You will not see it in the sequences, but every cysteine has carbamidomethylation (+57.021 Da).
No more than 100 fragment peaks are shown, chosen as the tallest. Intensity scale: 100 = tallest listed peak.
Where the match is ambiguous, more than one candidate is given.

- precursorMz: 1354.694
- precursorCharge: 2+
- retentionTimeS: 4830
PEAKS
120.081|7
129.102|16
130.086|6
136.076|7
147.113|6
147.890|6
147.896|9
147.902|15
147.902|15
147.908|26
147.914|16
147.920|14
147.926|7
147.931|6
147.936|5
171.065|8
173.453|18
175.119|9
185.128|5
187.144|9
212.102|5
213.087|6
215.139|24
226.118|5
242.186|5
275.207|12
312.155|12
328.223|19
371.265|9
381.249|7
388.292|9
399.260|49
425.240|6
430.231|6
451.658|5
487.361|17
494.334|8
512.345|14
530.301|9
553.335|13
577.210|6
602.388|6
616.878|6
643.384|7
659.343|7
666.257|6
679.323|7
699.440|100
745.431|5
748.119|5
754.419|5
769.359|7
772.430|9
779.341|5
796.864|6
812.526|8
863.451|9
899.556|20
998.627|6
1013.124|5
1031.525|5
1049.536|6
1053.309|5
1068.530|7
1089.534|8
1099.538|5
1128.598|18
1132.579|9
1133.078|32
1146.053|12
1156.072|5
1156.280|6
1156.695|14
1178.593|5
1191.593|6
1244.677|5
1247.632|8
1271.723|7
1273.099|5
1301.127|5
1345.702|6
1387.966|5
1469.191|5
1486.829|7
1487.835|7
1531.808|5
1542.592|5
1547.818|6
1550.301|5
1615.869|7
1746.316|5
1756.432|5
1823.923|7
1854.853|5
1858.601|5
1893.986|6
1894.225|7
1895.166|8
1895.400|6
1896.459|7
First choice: TLIAIMENYQMEDGTVSIPDVLKK (99%)
Modifications: none; Molecular formula: C119H198N28O39S2; Matched intensity: 48%; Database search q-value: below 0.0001; Source protein: Serine--tRNA ligase (serS, A0AA86DYW1); Observed mass: 2707.373 Da
Peak annotations:
y1-18 129.102
y1-17 130.086
immonium Y 136.076
y1 147.113
internal IA 185.128
a2 187.144
internal PD 213.087
b2 215.139
internal LK 242.186
y2 275.207
internal PDV 312.155
b3 328.223
y3-17 371.265
b4-18 381.249
y3 388.292
b4 399.260
internal IPDV 425.240
y4 487.361
b5-18 494.334
b5 512.345
internal PDVLK 553.335
y5 602.388
b6 643.384
y6 699.440
b7-18 754.419
b7 772.430
y7 812.526
y8 899.556
y9 998.627
b9-18 1031.525
b9 1049.536
y11 1156.695
y22(2+) 1247.632
y12 1271.723
precursor-18(2+) 1345.702
y14 1531.808

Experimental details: The study's record names Sulfurospirillum multivorans and Sulfurospirillum cavolei NBRC 109482. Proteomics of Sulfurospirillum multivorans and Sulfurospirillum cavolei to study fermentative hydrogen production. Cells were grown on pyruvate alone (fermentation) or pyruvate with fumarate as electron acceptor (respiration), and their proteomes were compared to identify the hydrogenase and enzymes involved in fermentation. Sample conditions: material: cells; extract: crude extract, short SDS gel cleanup. The peptides result from digestion with trypsin. Peptides were fragmented with HCD and the spectra were recorded on Orbitrap Fusion.